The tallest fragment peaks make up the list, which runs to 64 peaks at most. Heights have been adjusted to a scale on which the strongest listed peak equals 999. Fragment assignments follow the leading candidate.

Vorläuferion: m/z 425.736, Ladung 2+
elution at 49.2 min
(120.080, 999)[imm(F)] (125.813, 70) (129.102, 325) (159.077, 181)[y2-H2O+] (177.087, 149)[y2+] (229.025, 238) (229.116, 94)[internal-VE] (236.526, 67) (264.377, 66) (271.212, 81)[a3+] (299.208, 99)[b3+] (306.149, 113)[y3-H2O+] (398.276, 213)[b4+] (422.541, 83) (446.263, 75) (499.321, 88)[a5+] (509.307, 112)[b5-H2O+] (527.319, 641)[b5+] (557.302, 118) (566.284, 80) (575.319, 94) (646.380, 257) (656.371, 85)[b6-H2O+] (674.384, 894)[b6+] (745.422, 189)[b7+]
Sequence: KGIVEFAS
Est. probability: 0.99
Intensity explained: 73%
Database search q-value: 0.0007
Protein: Splicing factor, proline- and glutamine-rich (SFPQ, P23246)
Organism: Homo sapiens
Order taken from the database: K1-I3

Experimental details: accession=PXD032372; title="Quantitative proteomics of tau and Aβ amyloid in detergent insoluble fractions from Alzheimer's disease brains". Sample organism: Homo sapiens. Recorded for this sample: material: frontal cortex; clinical group: Alzheimer's disease. enzyme=Lys-N. The peptide ions were fragmented by HCD; the mass spectrometer was Orbitrap Eclipse.